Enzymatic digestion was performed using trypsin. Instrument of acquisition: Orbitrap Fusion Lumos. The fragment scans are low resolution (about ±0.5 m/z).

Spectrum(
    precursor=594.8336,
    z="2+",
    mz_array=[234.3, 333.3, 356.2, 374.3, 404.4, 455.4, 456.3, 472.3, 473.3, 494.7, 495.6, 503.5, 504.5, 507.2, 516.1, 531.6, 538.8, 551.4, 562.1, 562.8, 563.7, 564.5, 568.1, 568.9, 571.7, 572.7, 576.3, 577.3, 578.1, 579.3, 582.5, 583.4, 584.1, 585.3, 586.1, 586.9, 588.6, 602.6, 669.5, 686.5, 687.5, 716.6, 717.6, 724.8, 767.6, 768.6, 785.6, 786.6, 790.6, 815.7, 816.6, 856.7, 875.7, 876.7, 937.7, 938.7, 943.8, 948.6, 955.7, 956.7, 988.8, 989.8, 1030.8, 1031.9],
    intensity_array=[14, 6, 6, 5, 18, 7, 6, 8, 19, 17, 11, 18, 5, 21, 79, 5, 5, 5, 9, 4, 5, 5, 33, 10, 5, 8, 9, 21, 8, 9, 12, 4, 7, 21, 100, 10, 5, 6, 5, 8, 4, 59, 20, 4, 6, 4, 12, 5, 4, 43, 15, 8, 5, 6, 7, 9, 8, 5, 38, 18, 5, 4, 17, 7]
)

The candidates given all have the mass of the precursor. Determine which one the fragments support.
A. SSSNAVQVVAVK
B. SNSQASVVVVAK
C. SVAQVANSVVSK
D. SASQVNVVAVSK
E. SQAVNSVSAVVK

(D)

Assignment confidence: near certain
Fragment ions:
m/z 234.3: y2
m/z 333.3: y3
m/z 356.2: b4-H2O
m/z 374.3: b4
m/z 404.4: y4
m/z 455.4: b5-H2O
m/z 473.3: b5
m/z 503.5: y5
m/z 504.5: y5 isotope
m/z 507.2: y10-H2O++
m/z 516.1: y10++
m/z 586.1: prec-H2O++
m/z 602.6: y6
m/z 669.5: b7-NH3
m/z 686.5: b7
m/z 687.5: b7 isotope
m/z 716.6: y7
m/z 717.6: y7 isotope
m/z 767.6: b8-H2O
m/z 785.6: b8
m/z 786.6: b8 isotope
m/z 815.7: y8
m/z 816.6: y8 isotope
m/z 856.7: b9
m/z 937.7: b10-H2O
m/z 938.7: b10-NH3
m/z 943.8: y9
m/z 955.7: b10
m/z 956.7: b10 isotope
m/z 1030.8: y10
m/z 1031.9: y10 isotope